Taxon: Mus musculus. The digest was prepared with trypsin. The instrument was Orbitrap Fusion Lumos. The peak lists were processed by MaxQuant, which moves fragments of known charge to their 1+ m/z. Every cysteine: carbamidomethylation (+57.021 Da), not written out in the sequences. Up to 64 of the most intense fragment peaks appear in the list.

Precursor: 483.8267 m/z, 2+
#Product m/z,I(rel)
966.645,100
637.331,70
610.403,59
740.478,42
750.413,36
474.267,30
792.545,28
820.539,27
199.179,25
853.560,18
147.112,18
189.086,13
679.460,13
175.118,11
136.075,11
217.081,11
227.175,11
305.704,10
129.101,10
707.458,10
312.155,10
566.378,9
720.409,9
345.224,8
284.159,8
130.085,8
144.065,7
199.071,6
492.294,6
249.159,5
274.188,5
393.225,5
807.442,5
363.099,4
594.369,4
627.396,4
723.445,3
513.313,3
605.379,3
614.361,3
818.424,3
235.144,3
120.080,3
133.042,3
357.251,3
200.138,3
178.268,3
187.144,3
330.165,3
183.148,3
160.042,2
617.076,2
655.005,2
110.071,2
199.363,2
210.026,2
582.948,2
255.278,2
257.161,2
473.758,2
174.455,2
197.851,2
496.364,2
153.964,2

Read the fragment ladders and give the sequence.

The precursor at m/z 483.8267 with charge 2+ has a neutral mass of 965.639 Da.

Starting from water plus a proton (19.018), the y series reads from the C-terminus:
y1 147.112: +128.094 = K
y3 357.251: +210.139 = tentatively L/I + P, order unknown
y5 627.396: +270.145 = tentatively N + R, order unknown
y6 740.478: +113.082 = L/I
y7 853.560: +113.082 = L/I
Intact peptide (MH+) less the final y ion: 113.09 = L/I

The b ions, taken from the N-terminus, build up from a proton (1.007):
b2 227.175: +226.168 = perhaps L/I + L/I
b4 496.364: +269.189 = tentatively L/I + R, order unknown
b5 610.403: +114.039 = N
b6 707.458: +97.055 = P
b7 820.539: +113.081 = L/I
(MH+ - H2O) less the final b ion: 128.10 = K

b 496.364 plus y 627.396 differs from the neutral mass plus two protons by 156.11 = R

IIIRNPIK, calculated mass 965.639 Da, is the peptide that was matched. The masses do not tell L from I, so that choice is not read from the ladders.

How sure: 0.99
Assigned peaks: 147.112 [y1] | 357.251 [y3] | 627.396 [y5] | 740.478 [y6] | 853.560 [y7] | 227.175 [b2] | 496.364 [b4] | 610.403 [b5] | 305.704 [b5^2+] | 707.458 [b6] | 820.539 [b7] | 129.101 [y1-H2O] | 130.085 [y1-NH3] | 723.445 [y6-NH3] | 345.224 [b6-H2O^2+] | 199.179 [a2] | 679.460 [a6] | 792.545 [a7] | 966.645 [prec]